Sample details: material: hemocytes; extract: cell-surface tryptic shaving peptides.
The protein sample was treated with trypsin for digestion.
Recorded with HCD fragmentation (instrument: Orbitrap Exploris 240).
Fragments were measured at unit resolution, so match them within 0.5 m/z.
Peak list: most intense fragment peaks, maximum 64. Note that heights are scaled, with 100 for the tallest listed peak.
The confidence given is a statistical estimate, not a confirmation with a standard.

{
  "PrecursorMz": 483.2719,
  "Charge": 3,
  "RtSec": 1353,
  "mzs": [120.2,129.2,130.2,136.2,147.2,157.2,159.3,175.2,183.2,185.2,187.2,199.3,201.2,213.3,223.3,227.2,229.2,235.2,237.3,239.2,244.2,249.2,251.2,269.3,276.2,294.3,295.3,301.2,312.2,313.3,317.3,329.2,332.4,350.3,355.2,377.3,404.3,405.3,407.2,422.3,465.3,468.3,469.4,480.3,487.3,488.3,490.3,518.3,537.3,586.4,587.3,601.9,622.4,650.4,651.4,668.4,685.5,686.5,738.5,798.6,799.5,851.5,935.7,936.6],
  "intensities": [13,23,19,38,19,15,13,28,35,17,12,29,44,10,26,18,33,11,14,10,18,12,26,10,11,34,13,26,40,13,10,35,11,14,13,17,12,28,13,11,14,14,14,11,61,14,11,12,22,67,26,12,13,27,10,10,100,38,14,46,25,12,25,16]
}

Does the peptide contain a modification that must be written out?
No, nothing to report.

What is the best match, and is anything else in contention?
  LDQGVHIVVGTPGR (confidence 99%)

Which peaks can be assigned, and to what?
y(1) 175.2 | y(3) 329.2 | y(5) 487.3 | y(5)^2 244.2 | y(6) 586.4 | y(7) 685.5 | y(8) 798.6 | y(9) 935.7 | y(9)^2 468.3 | b(2) 229.2 | b(6) 650.4 | y(1)-H2O 157.2 | a(2) 201.2 | a(6) 622.4 | y(5) iso1 488.3 | y(6) iso1 587.3 | b(6) iso1 651.4 | y(7) iso1 686.5 | y(8) iso1 799.5 | y(9) iso1 936.6

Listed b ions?
b2 and b6.

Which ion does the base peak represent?
Ion y(7) is the peak at m/z 685.5: the last 7 residues (VVGTPGR), charge 1+.